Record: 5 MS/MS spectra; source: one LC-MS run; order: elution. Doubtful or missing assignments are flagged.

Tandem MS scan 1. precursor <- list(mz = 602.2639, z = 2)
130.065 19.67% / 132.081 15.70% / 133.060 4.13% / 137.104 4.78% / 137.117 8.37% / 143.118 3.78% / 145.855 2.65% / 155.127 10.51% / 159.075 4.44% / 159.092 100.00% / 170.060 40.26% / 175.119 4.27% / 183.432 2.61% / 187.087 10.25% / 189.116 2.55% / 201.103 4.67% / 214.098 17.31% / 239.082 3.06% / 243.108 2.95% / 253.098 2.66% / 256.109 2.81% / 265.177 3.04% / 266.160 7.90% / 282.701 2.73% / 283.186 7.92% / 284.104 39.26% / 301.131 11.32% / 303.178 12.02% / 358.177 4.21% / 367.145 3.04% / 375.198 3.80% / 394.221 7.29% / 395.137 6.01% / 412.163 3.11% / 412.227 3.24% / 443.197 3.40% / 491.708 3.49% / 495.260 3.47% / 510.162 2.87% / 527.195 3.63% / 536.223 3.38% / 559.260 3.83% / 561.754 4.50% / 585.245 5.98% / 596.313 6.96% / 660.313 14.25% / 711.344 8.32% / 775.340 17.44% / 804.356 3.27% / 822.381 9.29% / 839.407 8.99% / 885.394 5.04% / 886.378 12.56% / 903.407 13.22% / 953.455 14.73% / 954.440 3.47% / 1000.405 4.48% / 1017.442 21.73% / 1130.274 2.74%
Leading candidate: WNQDTM(ox)EQK(+8) [0.99]
Modifications: oxidation on M6 and a heavy SILAC label on K9 | Cleavages seen: 8 of 8 | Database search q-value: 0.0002 | From protein: Splicing factor 1 (SF1, Q15637)
Peak identities:
130.065 19.67% "none" / 132.081 15.70% "none" / 133.060 4.13% "none" / 137.104 4.78% "none" / 137.117 8.37% "y1-H2O" / 143.118 3.78% "none" / 145.855 2.65% "none" / 155.127 10.51% "y1" / 159.075 4.44% "none" / 159.092 100.00% "immonium W" / 170.060 40.26% "none" / 175.119 4.27% "none" / 183.432 2.61% "none" / 187.087 10.25% "none" / 189.116 2.55% "none" / 201.103 4.67% "none" / 214.098 17.31% "none" / 239.082 3.06% "none" / 243.108 2.95% "int NQ" / 253.098 2.66% "none" / 256.109 2.81% "none" / 265.177 3.04% "y2-H2O" / 266.160 7.90% "y2-NH3" / 282.701 2.73% "none" / 283.186 7.92% "y2" / 284.104 39.26% "b2-NH3" / 301.131 11.32% "b2" / 303.178 12.02% "none" / 358.177 4.21% "none" / 367.145 3.04% "none" / 375.198 3.80% "none" / 394.221 7.29% "y3-H2O" / 395.137 6.01% "none" / 412.163 3.11% "b3-NH3" / 412.227 3.24% "y3" / 443.197 3.40% "y7-H2O(2+)" / 491.708 3.49% "none" / 495.260 3.47% "none" / 510.162 2.87% "none" / 527.195 3.63% "b4-NH3" / 536.223 3.38% "none" / 559.260 3.83% "y4" / 561.754 4.50% "none" / 585.245 5.98% "none" / 596.313 6.96% "y5-CH4SO" / 660.313 14.25% "y5" / 711.344 8.32% "y6-CH4SO" / 775.340 17.44% "y6" / 804.356 3.27% "none" / 822.381 9.29% "none" / 839.407 8.99% "none" / 885.394 5.04% "y7-H2O" / 886.378 12.56% "y7-NH3" / 903.407 13.22% "y7" / 953.455 14.73% "none" / 954.440 3.47% "none" / 1000.405 4.48% "y8-NH3" / 1017.442 21.73% "y8" / 1130.274 2.74% "none"

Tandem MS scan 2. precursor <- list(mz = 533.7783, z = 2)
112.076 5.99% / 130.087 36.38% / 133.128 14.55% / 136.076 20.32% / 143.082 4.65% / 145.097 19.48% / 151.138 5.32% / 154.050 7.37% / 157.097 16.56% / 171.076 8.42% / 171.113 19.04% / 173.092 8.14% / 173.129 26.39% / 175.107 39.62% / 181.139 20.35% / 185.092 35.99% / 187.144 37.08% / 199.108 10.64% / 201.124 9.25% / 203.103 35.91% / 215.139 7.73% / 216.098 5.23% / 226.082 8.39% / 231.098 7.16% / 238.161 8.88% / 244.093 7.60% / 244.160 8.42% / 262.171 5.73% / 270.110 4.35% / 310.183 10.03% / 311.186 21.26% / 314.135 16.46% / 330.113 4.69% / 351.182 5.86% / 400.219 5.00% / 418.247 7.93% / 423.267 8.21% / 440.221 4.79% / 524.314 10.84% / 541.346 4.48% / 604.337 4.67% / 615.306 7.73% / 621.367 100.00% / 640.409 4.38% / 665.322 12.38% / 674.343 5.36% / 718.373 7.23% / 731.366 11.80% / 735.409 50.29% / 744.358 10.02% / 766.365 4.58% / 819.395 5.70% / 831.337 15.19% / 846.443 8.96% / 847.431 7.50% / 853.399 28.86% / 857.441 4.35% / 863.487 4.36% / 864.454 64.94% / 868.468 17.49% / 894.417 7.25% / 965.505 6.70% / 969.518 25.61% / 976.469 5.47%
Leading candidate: TTENPTLER(+6) [0.99]
Modifications: a heavy SILAC label on R9 | Cleavages seen: 8 of 8 | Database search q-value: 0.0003 | From protein: Zinc finger FYVE domain-containing protein 26 (ZFYVE26, Q68DK2)
Peak identities:
112.076 5.99% "none" / 130.087 36.38% "none" / 133.128 14.55% "none" / 136.076 20.32% "none" / 143.082 4.65% "none" / 145.097 19.48% "none" / 151.138 5.32% "none" / 154.050 7.37% "none" / 157.097 16.56% "none" / 171.076 8.42% "none" / 171.113 19.04% "int PT-CO" / 173.092 8.14% "none" / 173.129 26.39% "none" / 175.107 39.62% "a2" / 181.139 20.35% "y1" / 185.092 35.99% "b2-H2O" / 187.144 37.08% "int TL-CO" / 199.108 10.64% "int PT" / 201.124 9.25% "none" / 203.103 35.91% "b2" / 215.139 7.73% "int TL" / 216.098 5.23% "int EN-CO" / 226.082 8.39% "int EN-H2O" / 231.098 7.16% "int TE" / 238.161 8.88% "none" / 244.093 7.60% "int EN" / 244.160 8.42% "none" / 262.171 5.73% "none" / 270.110 4.35% "none" / 310.183 10.03% "y2" / 311.186 21.26% "y5(2+)" / 314.135 16.46% "b3-H2O" / 330.113 4.69% "none" / 351.182 5.86% "none" / 400.219 5.00% "none" / 418.247 7.93% "none" / 423.267 8.21% "y3" / 440.221 4.79% "none" / 524.314 10.84% "y4" / 541.346 4.48% "none" / 604.337 4.67% "y5-NH3" / 615.306 7.73% "none" / 621.367 100.00% "y5" / 640.409 4.38% "none" / 665.322 12.38% "none" / 674.343 5.36% "none" / 718.373 7.23% "none" / 731.366 11.80% "none" / 735.409 50.29% "y6" / 744.358 10.02% "none" / 766.365 4.58% "none" / 819.395 5.70% "none" / 831.337 15.19% "none" / 846.443 8.96% "y7-H2O" / 847.431 7.50% "y7-NH3" / 853.399 28.86% "none" / 857.441 4.35% "none" / 863.487 4.36% "none" / 864.454 64.94% "y7" / 868.468 17.49% "none" / 894.417 7.25% "none" / 965.505 6.70% "y8" / 969.518 25.61% "none" / 976.469 5.47% "none"

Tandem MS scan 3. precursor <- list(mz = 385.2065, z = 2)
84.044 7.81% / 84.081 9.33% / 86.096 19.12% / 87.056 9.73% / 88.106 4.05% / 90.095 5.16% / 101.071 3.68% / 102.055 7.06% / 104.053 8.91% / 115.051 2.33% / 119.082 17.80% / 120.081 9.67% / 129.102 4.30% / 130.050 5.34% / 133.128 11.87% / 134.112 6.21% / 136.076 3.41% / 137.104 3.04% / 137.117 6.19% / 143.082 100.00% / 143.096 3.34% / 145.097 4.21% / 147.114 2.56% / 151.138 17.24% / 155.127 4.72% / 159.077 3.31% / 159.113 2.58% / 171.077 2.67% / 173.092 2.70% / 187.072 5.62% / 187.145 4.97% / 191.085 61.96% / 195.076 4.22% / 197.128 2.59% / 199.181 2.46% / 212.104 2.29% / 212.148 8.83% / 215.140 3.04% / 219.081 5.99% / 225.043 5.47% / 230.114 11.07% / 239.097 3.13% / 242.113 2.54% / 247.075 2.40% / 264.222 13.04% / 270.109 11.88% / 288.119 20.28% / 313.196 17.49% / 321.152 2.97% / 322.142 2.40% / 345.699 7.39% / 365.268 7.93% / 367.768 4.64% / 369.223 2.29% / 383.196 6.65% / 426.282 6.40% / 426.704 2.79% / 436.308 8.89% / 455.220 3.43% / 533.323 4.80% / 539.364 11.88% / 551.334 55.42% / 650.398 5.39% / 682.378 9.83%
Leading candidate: SMDATLK(+4) [0.99]
Modifications: a SILAC label on K7 | Cleavages seen: 6 of 6 | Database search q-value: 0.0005 | From protein: Charged multivesicular body protein 1b (CHMP1B, Q7LBR1)
Peak identities:
84.044 7.81% "none" / 84.081 9.33% "none" / 86.096 19.12% "immonium L/I" / 87.056 9.73% "none" / 88.106 4.05% "none" / 90.095 5.16% "none" / 101.071 3.68% "none" / 102.055 7.06% "none" / 104.053 8.91% "immonium M" / 115.051 2.33% "none" / 119.082 17.80% "none" / 120.081 9.67% "none" / 129.102 4.30% "none" / 130.050 5.34% "none" / 133.128 11.87% "y1-H2O" / 134.112 6.21% "y1-NH3" / 136.076 3.41% "none" / 137.104 3.04% "none" / 137.117 6.19% "none" / 143.082 100.00% "none" / 143.096 3.34% "none" / 145.097 4.21% "none" / 147.114 2.56% "none" / 151.138 17.24% "y1" / 155.127 4.72% "none" / 159.077 3.31% "none" / 159.113 2.58% "none" / 171.077 2.67% "none" / 173.092 2.70% "none" / 187.072 5.62% "none" / 187.145 4.97% "none" / 191.085 61.96% "a2" / 195.076 4.22% "none" / 197.128 2.59% "none" / 199.181 2.46% "none" / 212.104 2.29% "none" / 212.148 8.83% "none" / 215.140 3.04% "none" / 219.081 5.99% "b2" / 225.043 5.47% "none" / 230.114 11.07% "none" / 239.097 3.13% "none" / 242.113 2.54% "none" / 247.075 2.40% "none" / 264.222 13.04% "y2" / 270.109 11.88% "int DAT-H2O" / 288.119 20.28% "int DAT" / 313.196 17.49% "none" / 321.152 2.97% "none" / 322.142 2.40% "none" / 345.699 7.39% "none" / 365.268 7.93% "y3" / 367.768 4.64% "none" / 369.223 2.29% "none" / 383.196 6.65% "none" / 426.282 6.40% "none" / 426.704 2.79% "none" / 436.308 8.89% "y4" / 455.220 3.43% "none" / 533.323 4.80% "y5-H2O" / 539.364 11.88% "none" / 551.334 55.42% "y5" / 650.398 5.39% "none" / 682.378 9.83% "y6"

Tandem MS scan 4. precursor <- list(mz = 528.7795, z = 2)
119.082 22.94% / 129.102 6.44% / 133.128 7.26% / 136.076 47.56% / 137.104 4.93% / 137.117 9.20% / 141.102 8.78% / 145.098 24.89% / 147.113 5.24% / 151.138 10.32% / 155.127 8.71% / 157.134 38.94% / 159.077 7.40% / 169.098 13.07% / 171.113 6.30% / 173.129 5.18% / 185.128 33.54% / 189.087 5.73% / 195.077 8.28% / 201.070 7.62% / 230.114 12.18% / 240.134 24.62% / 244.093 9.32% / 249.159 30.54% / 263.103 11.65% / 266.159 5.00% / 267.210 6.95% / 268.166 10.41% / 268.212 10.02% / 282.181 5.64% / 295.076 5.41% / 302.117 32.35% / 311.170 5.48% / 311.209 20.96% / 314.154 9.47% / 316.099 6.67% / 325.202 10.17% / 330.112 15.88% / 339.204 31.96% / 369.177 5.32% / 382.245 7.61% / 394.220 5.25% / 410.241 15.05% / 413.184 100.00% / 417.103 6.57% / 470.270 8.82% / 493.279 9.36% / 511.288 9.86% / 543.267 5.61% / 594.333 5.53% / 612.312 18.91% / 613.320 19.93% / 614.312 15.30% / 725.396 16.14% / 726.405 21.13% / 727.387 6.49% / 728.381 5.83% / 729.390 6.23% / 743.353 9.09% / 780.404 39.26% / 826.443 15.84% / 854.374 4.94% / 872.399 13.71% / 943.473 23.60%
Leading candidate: IYGESADAVK(+4) [0.70]
Peak identities:
119.082 22.94% "none" / 129.102 6.44% "none" / 133.128 7.26% "y1-H2O" / 136.076 47.56% "immonium Y" / 137.104 4.93% "none" / 137.117 9.20% "none" / 141.102 8.78% "none" / 145.098 24.89% "none" / 147.113 5.24% "none" / 151.138 10.32% "y1" / 155.127 8.71% "none" / 157.134 38.94% "none" / 159.077 7.40% "none" / 169.098 13.07% "none" / 171.113 6.30% "none" / 173.129 5.18% "none" / 185.128 33.54% "none" / 189.087 5.73% "none" / 195.077 8.28% "none" / 201.070 7.62% "none" / 230.114 12.18% "none" / 240.134 24.62% "none" / 244.093 9.32% "none" / 249.159 30.54% "a2" / 263.103 11.65% "none" / 266.159 5.00% "none" / 267.210 6.95% "none" / 268.166 10.41% "none" / 268.212 10.02% "none" / 282.181 5.64% "none" / 295.076 5.41% "none" / 302.117 32.35% "none" / 311.170 5.48% "none" / 311.209 20.96% "none" / 314.154 9.47% "none" / 316.099 6.67% "none" / 325.202 10.17% "none" / 330.112 15.88% "none" / 339.204 31.96% "none" / 369.177 5.32% "none" / 382.245 7.61% "none" / 394.220 5.25% "none" / 410.241 15.05% "none" / 413.184 100.00% "none" / 417.103 6.57% "none" / 470.270 8.82% "none" / 493.279 9.36% "none" / 511.288 9.86% "none" / 543.267 5.61% "none" / 594.333 5.53% "y6" / 612.312 18.91% "none" / 613.320 19.93% "none" / 614.312 15.30% "none" / 725.396 16.14% "none" / 726.405 21.13% "none" / 727.387 6.49% "none" / 728.381 5.83% "none" / 729.390 6.23% "none" / 743.353 9.09% "none" / 780.404 39.26% "y8" / 826.443 15.84% "none" / 854.374 4.94% "none" / 872.399 13.71% "none" / 943.473 23.60% "y9"

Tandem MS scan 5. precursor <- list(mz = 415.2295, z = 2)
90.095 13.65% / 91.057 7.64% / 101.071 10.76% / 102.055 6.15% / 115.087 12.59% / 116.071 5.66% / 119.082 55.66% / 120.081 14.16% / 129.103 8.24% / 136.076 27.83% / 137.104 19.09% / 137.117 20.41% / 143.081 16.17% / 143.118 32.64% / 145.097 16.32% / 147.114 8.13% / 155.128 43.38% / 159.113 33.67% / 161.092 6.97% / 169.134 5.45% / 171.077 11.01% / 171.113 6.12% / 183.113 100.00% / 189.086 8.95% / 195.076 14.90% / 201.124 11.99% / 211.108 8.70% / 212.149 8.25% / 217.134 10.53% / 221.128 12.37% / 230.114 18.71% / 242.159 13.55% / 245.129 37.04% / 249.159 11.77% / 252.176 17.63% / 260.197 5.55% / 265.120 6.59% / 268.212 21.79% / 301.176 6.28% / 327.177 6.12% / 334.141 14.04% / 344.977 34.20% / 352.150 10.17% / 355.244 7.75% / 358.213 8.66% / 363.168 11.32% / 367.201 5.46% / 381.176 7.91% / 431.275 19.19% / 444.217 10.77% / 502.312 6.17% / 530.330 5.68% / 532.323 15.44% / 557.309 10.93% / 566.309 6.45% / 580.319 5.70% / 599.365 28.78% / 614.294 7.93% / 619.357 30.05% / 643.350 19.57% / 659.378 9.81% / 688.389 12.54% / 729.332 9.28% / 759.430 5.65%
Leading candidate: SVYIDAR(+6) [0.35]
Peak identities:
90.095 13.65% "none" / 91.057 7.64% "none" / 101.071 10.76% "none" / 102.055 6.15% "none" / 115.087 12.59% "none" / 116.071 5.66% "none" / 119.082 55.66% "none" / 120.081 14.16% "none" / 129.103 8.24% "none" / 136.076 27.83% "immonium Y" / 137.104 19.09% "none" / 137.117 20.41% "none" / 143.081 16.17% "none" / 143.118 32.64% "none" / 145.097 16.32% "none" / 147.114 8.13% "none" / 155.128 43.38% "none" / 159.113 33.67% "a2" / 161.092 6.97% "none" / 169.134 5.45% "none" / 171.077 11.01% "none" / 171.113 6.12% "none" / 183.113 100.00% "none" / 189.086 8.95% "none" / 195.076 14.90% "none" / 201.124 11.99% "none" / 211.108 8.70% "none" / 212.149 8.25% "none" / 217.134 10.53% "none" / 221.128 12.37% "none" / 230.114 18.71% "none" / 242.159 13.55% "none" / 245.129 37.04% "none" / 249.159 11.77% "none" / 252.176 17.63% "y2" / 260.197 5.55% "none" / 265.120 6.59% "none" / 268.212 21.79% "none" / 301.176 6.28% "none" / 327.177 6.12% "none" / 334.141 14.04% "none" / 344.977 34.20% "none" / 352.150 10.17% "none" / 355.244 7.75% "none" / 358.213 8.66% "none" / 363.168 11.32% "none" / 367.201 5.46% "y3" / 381.176 7.91% "none" / 431.275 19.19% "none" / 444.217 10.77% "none" / 502.312 6.17% "none" / 530.330 5.68% "none" / 532.323 15.44% "none" / 557.309 10.93% "none" / 566.309 6.45% "none" / 580.319 5.70% "none" / 599.365 28.78% "none" / 614.294 7.93% "none" / 619.357 30.05% "none" / 643.350 19.57% "y5" / 659.378 9.81% "none" / 688.389 12.54% "none" / 729.332 9.28% "none" / 759.430 5.65% "none"

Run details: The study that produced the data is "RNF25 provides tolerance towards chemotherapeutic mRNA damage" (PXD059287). The sample derives from Homo sapiens. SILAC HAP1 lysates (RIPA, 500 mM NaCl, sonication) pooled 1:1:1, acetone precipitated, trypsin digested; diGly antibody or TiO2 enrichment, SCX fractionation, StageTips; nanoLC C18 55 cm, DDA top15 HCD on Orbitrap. The proteins were cleaved with trypsin. Instrument and fragmentation method: Q Exactive Plus, HCD.